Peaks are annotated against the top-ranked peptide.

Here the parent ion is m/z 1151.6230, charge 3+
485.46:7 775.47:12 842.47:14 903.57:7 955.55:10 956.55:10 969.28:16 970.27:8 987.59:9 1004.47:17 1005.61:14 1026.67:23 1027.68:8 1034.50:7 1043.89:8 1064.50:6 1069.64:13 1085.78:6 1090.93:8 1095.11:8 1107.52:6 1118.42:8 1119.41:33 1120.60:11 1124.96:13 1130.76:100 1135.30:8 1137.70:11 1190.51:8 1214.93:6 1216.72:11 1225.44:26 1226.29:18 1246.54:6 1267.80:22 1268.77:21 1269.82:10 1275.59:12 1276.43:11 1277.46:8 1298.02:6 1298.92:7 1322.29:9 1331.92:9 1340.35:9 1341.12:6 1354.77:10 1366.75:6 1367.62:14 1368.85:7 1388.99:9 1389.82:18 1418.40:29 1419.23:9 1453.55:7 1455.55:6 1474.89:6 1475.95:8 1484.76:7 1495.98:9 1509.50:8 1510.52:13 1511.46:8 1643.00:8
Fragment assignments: 485.46 is y4 | 775.47 is b7 | 842.47 is y7 | 903.57 is b8 | 955.55 is y8 | 987.59 is b9-NH3 | 1004.47 is b9 | 1026.67 is y9 | 1027.68 is y9 iso1 | 1043.89 is b20^2+ | 1119.41 is y21^2+ | 1137.70 is y10-NH3 | 1216.72 is b11 | 1225.44 is y23^2+ | 1267.80 is y11 | 1268.77 is y11 iso1 | 1275.59 is y24^2+ | 1366.75 is y12 | 1418.40 is b27-H2O^2+ | 1453.55 is y27^2+ | 1475.95 is b28-H2O^2+ | 1484.76 is b28^2+ | 1495.98 is y13 | 1643.00 is b16
Peptide call: VM[Oxidation]SVDKVQTPDLGGQATTLEVIQAIIEDIKPK
Estimated probability: 99%
Other possibilities: none
Elemental formula: C151H258N38O51S
Monoisotopic mass: 3451.8484 Da
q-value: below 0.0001
Order taken from the database: V1-D5, K6-V7, P10-D11, L12-A16, T17-L19, I22-Q23, I26-D28, I29-K32

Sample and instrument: The origin of the sample is Magallana gigas. The sample: material: gill mitochondria; extract: phosphoprotein-enriched mitochondrial proteins. The digesting enzyme was trypsin. Fragments were measured at unit resolution, so match them within 0.5 m/z.